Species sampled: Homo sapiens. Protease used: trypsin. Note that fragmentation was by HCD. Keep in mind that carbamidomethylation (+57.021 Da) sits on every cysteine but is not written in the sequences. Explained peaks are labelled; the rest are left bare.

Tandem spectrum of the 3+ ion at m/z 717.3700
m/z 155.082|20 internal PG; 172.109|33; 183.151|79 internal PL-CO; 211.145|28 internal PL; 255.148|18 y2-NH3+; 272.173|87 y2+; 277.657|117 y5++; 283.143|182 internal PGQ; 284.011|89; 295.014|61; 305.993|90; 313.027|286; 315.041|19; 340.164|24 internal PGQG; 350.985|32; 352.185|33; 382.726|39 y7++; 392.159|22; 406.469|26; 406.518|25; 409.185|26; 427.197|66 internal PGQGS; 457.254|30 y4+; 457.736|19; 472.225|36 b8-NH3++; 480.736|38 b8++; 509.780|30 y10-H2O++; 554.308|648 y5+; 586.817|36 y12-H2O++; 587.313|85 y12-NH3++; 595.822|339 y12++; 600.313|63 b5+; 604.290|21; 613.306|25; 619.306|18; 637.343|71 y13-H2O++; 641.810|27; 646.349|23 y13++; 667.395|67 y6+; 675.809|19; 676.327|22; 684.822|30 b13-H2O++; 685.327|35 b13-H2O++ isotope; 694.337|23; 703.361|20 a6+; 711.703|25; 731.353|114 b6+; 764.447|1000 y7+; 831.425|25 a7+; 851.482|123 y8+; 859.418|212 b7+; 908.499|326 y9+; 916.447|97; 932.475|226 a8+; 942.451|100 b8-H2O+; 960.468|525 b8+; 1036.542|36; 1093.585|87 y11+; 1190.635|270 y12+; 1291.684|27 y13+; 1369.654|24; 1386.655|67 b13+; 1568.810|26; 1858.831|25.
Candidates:
1) ERLSNMQTPGQGSPLPGQPR 0.99
Modified residues: none
Formula: C89H148N30O30S
Calculated monoisotopic mass: 2149.0698 Da
Explained intensity: 82%
Cleavages seen: 12 of 19